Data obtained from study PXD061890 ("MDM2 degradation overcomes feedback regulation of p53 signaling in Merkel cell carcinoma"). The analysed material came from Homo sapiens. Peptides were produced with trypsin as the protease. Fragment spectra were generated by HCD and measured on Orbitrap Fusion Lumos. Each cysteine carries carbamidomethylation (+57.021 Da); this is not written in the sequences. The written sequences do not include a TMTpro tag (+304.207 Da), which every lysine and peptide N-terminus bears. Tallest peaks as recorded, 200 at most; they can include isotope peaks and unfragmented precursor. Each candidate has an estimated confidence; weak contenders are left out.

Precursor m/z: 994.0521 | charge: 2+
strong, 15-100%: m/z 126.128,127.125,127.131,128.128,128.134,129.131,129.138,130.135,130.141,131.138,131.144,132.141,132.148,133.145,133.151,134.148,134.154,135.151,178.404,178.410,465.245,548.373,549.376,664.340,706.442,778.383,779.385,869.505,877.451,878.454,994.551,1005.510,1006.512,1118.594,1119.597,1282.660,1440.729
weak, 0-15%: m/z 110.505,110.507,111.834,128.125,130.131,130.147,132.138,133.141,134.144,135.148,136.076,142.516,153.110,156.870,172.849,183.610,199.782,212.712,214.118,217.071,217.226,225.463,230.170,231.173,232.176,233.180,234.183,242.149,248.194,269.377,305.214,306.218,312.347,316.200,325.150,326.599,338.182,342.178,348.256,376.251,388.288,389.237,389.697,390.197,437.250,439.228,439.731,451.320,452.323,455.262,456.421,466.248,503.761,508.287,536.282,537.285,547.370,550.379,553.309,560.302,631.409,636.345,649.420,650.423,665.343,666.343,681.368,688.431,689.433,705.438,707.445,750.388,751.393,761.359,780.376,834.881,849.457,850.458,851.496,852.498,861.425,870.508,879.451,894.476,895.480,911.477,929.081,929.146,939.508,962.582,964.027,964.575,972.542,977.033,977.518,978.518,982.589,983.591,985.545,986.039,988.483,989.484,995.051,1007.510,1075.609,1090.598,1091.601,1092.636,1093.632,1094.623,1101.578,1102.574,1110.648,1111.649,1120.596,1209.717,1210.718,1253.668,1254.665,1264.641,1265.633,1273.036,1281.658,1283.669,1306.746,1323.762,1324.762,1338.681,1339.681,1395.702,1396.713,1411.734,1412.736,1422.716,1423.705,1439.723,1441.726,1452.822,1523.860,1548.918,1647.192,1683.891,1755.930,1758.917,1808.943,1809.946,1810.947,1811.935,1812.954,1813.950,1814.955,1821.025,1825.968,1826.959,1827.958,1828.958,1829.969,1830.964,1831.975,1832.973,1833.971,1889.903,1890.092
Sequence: CAQNVQLYGTPK (confidence 99%)
Formula: C75[13C]14H145N19[15N]4O25S | Calculated monoisotopic mass: 1986.0854 Da | Error: +2.1 ppm | Bond coverage: 11 of 11 | Source protein: Protein FAM76A (FAM76A, Q8TAV0) | Neutral mass: 1986.090 Da | Order not shown by the fragments: none
Peak labels: 548.373 = y2, 1005.510 = b6, 133.151 = reporter ion, 549.376 = y2 isotope, 132.141 = reporter ion, 778.383 = b4, 134.154 = reporter ion, 132.148 = reporter ion, 1006.512 = b6 isotope, 130.141 = reporter ion, 134.148 = reporter ion, 131.144 = reporter ion, 133.145 = reporter ion, 135.151 = reporter ion, 877.451 = b5, 129.131 = reporter ion, 128.134 = reporter ion, 129.138 = reporter ion, 1119.597 = b7 isotope, 127.131 = reporter ion, 128.128 = reporter ion, 126.128 = reporter ion, 878.454 = b5 isotope, 131.138 = reporter ion, 706.442 = y4, 1118.594 = b7, 130.135 = reporter ion, 869.505 = y5, 465.245 = b1, 127.125 = reporter ion, 664.340 = b3, 779.385 = b4 isotope, 536.282 = b2, 707.445 = y4 isotope, 870.508 = y5 isotope, 985.545 = prec-NH3++, 983.591 = y6 isotope, 986.039 = prec-NH3++ isotope, 1281.658 = b8, 649.420 = y3, 982.589 = y6, 305.214 = tag ion, 665.343 = b3 isotope, 849.457 = a5, 451.320 = y1, 1110.648 = y7, 437.250 = a1, 977.518 = a6, 1439.723 = b10, 688.431 = y4-H2O, 1338.681 = b9, 850.458 = a5 isotope, 1210.718 = y8 isotope, 1007.510 = b6 2nd isotope, 650.423 = y3 isotope, 537.285 = b2 isotope, 466.248 = b1 isotope, 1120.596 = b7 2nd isotope, 750.388 = a4, 508.287 = a2, 636.345 = a3, 851.496 = y5-H2O, 1209.717 = y8, 1102.574 = b7-NH3 isotope, 1323.762 = y9, 978.518 = a6 isotope, 988.483 = b6-NH3, 852.498 = y5-H2O isotope, 751.393 = a4 isotope, 1101.578 = b7-NH3, 1411.734 = a10, 989.484 = b6-NH3 isotope, 631.409 = y3-H2O, 452.323 = y1 isotope, 1090.598 = a7, 1253.668 = a8, 964.575 = y6-H2O, 1264.641 = b8-NH3, 689.433 = y4-H2O isotope, 550.379 = y2 2nd isotope, 133.141 = reporter ion, 342.178 = int QNV, 1092.636 = y7-H2O, 306.218 = tag ion isotope, 136.076 = imm(Y), 666.343 = b3 2nd isotope, 761.359 = b4-NH3, 879.451 = b5 2nd isotope, 135.148 = reporter ion, 130.131 = reporter ion, 455.262 = int NVQL, 132.138 = reporter ion, 134.144 = reporter ion, 242.149 = int QL, 214.118 = int NV, 130.147 = reporter ion, 128.125 = reporter ion